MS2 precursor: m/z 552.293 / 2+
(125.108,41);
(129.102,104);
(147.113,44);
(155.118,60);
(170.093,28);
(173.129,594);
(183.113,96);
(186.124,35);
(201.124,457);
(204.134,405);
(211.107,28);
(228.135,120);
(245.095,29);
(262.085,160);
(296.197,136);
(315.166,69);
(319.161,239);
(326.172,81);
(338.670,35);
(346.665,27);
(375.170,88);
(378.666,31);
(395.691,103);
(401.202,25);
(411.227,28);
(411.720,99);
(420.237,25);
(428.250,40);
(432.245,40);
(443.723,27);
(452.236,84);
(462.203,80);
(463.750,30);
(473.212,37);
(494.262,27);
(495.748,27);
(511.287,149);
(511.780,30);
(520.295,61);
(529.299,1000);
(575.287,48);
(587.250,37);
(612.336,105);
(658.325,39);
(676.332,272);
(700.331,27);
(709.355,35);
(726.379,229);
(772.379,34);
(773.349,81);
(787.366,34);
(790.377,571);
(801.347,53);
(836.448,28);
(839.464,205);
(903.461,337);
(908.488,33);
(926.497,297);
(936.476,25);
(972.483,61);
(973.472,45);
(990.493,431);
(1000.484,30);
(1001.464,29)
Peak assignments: {"y1+ +K": 147.11, "y2+ +G": 204.13, "y3+ +D": 319.16, "y4+ +L": 432.25, "y5+ +P": 529.30, "y6+ +M(ox)": 676.33, "y6++": 338.67, "y7+ +N": 790.38, "y7++": 395.69, "y8+ +L": 903.46, "y8++": 452.24, "y9+ +S": 990.49, "y9++": 495.75, "b2+ +LS": 201.12, "b4+ +LN": 428.25, "b5+ +M(ox)": 575.29, "y1-H2O+": 129.10, "y2-H2O+": 186.12, "y5-H2O+": 511.29, "y6-CH4SO+": 612.34, "y6-H2O+": 658.33, "y7-CH4SO+": 726.38, "y7-NH3+": 773.35, "y8-CH4SO+": 839.46, "y8-CH4SO++": 420.24, "y8-NH3++": 443.72, "y9-CH4SO+": 926.50, "y9-H2O+": 972.48, "y9-NH3+": 973.47, "y9-CH4SO++": 463.75, "b2-H2O+": 183.11, "b3-H2O+": 296.20, "b4-NH3+": 411.23, "b8-CH4SO+": 836.45, "a2+": 173.13, "p-CH4SO++": 520.30, "internal-LN": 228.14, "internal-M(ox)P": 245.10, "internal-NM(ox)": 262.09, "internal-SLN": 315.17, "internal-PLD": 326.17, "internal-LNM(ox)": 375.17, "internal-SLNM(ox)": 462.20}
ID: LSLNM(ox)PLDGK
Confidence in the match: near certain
Also possible: n/a
Molecular formula: C47H82N12O16S; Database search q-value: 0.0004; Protein: Vitellogenin-6 (BV898_04117, A0A1W0X3L9); Protein positions: 1073-1082; Taxon: Hypsibius exemplaris

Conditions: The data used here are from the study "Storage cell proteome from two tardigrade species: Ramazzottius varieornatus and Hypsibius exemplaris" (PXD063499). Organisms in this study: Ramazzottius varieornatus and Hypsibius exemplaris. Conditions of this sample: material: storage cells; treatment: starved 48 h. The protease here was trypsin. The instrument in this experiment was Orbitrap Exploris 480; ions were fragmented by HCD.